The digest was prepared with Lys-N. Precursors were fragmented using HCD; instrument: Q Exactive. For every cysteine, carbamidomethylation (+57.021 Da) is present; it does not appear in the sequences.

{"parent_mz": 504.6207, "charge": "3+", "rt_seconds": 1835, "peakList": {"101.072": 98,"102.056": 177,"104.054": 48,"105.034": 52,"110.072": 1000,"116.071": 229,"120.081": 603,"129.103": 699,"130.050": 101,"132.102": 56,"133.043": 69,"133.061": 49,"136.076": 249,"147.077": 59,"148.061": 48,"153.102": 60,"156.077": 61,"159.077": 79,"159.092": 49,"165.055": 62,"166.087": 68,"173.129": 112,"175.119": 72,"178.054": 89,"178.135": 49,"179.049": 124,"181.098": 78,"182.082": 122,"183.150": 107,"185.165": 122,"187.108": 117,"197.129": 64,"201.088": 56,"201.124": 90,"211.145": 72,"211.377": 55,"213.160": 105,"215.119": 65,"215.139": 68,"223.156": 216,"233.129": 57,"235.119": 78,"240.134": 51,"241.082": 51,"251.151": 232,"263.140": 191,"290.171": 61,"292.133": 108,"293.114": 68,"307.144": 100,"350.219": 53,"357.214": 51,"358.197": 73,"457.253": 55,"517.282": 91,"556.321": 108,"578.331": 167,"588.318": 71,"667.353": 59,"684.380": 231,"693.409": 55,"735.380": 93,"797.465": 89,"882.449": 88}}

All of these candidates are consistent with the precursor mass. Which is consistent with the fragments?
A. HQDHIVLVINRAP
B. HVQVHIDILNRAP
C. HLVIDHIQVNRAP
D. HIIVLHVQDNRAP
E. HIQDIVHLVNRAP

(C)
Matched fragment ions of the b and y series: 3 for A, 3 for B, 10 for C, 4 for D and 5 for E.

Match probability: 0.99
Annotated peaks: 116.07 = y1, 187.11 = y2, 457.25 = y4, 556.32 = y5, 684.38 = y6, 797.47 = y7, 251.15 = b2, 350.22 = b3, 578.33 = b5, 358.20 = b6++, 667.35 = y6-NH3, 223.16 = a2, 101.07 = imm. Q, 110.07 = imm. H